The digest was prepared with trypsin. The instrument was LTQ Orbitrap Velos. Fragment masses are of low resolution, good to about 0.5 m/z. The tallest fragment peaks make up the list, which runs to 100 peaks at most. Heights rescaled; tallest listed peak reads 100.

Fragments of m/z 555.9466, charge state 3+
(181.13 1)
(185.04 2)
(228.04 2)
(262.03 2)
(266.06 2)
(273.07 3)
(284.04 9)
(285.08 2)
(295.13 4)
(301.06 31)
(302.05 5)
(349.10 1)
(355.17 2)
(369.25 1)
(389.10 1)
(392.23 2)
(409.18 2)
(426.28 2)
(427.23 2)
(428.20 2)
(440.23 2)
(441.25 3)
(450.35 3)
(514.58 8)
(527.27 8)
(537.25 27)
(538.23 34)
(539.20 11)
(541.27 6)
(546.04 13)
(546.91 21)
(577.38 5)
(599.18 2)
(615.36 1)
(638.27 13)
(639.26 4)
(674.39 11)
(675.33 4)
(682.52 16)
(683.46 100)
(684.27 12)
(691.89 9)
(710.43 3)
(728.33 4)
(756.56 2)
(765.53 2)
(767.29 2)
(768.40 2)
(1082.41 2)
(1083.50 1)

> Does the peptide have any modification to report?
Yes. To report: a heavy SILAC label on K5, a heavy SILAC label on K7 and a heavy SILAC label on K14.

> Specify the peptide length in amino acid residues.
Peptide length = 14 residues.

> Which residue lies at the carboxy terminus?
That is lysine (K).

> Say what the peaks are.
273.07 is a2 | 284.04 is y2 | 301.06 is b2 | 441.25 is b7-H2O++ | 514.58 is b8++ | 541.27 is y5 | 577.38 is y10++ | 638.27 is y6 | 639.26 is y6 isotope | 674.39 is y12-H2O++ | 683.46 is y12++ | 691.89 is b12++ | 767.29 is y7

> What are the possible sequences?
YHPDK(+8.01)NK(+8.01)EPGAEEK(+8.01) (0.99)

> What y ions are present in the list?
y2, y5, y6, y7, y10 and y12.

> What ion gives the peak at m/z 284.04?
The m/z 284.04 peak is y2, meaning the last 2 residues (EK), charge 1+.

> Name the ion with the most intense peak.
You are looking at y12++ at m/z 683.46, which corresponds to the last 12 residues (PDKNKEPGAEEK), charge 2+.

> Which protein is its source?
DnaJ homolog subfamily B member 1 (DNAJB1, P25685), residues 31 to 44.